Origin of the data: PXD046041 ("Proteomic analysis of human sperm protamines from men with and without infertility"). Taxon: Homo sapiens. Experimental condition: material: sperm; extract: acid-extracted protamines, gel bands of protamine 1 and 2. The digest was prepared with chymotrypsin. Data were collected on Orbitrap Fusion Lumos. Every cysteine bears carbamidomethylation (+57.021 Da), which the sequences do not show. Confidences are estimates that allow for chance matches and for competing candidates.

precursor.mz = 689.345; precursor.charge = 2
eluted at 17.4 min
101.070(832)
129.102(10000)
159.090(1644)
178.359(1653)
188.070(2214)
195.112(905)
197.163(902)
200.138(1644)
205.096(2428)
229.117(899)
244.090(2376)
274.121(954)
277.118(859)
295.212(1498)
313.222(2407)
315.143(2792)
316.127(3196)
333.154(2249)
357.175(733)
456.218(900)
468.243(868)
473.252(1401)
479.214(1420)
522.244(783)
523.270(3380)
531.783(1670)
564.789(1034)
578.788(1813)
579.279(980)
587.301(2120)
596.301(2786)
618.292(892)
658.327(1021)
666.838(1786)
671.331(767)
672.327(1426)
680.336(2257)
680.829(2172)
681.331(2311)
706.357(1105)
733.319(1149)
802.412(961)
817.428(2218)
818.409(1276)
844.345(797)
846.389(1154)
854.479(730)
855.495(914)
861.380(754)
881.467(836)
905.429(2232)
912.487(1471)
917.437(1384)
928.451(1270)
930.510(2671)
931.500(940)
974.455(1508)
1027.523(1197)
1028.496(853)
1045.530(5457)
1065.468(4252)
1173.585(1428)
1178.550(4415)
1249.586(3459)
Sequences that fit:
1. KALCSEKLDQW (99%)
Backbone bonds with an ion: 9 of 10 | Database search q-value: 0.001 | From protein: Alpha-lactalbumin (LALBA, P00711) | Protein's organism: Bos taurus | Observed mass: 1376.675 Da
Ions assigned: 205.096 -> y1 +W, 333.154 -> y2 +Q, 818.409 -> y6, 905.429 -> y7 +S, 1065.468 -> y8 +C, 1178.550 -> y9 +L, 1249.586 -> y10 +A, 200.138 -> b2 +KA, 313.222 -> b3 +L, 473.252 -> b4 +C, 817.428 -> b7 +SEK, 930.510 -> b8 +L, 1045.530 -> b9 +D, 523.270 -> b9(2+), 1173.585 -> b10 +Q, 587.301 -> b10(2+), 315.143 -> y2-H2O, 316.127 -> y2-NH3, 672.327 -> y5-NH3, 295.212 -> b3-H2O, 671.331 -> b6-H2O, 912.487 -> b8-H2O, 1027.523 -> b9-H2O, 1028.496 -> b9-NH3, 578.788 -> b10-NH3(2+), 680.336 -> parent-H2O(2+), 680.829 -> parent-NH3(2+), 229.117 -> internal-LD, 244.090 -> internal-DQ, 274.121 -> internal-LC, 357.175 -> internal-LDQ, 101.070 -> imm(Q), 159.090 -> imm(W), 681.331 -> parent-NH3(2+)+i